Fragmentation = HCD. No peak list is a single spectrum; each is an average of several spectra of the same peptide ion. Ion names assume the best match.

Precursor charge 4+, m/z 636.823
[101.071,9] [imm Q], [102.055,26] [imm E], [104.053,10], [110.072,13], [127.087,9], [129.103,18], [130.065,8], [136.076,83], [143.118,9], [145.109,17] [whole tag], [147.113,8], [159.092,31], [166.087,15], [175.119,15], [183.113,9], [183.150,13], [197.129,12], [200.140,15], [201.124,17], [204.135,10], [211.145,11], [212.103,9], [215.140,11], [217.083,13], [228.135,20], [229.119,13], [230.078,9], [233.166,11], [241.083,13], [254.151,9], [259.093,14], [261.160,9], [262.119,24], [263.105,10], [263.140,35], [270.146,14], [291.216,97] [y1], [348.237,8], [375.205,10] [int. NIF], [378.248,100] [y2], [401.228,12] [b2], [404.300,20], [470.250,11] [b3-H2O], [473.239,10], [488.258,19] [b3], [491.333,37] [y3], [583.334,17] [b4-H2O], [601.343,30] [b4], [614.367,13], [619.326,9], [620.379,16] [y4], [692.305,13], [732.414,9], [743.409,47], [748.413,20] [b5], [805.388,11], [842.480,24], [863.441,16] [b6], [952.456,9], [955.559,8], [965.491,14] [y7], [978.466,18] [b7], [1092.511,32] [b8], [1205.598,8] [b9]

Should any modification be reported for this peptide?
Yes, as follows: an iTRAQ 4-plex tag on the N-terminus and an iTRAQ 4-plex tag on K19.

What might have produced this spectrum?
- [iTRAQ4plex]-QQSLFDDNIFNLSEEELSK[iTRAQ4plex] (0.99)

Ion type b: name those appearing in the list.
b2, b3, b4, b5, b6, b7, b8 and b9.

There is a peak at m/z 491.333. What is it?
The ion y3 gives the peak at m/z 491.333; it corresponds to the last 3 residues (LSK), charge 1+.

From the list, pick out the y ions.
y1, y2, y3, y4 and y7.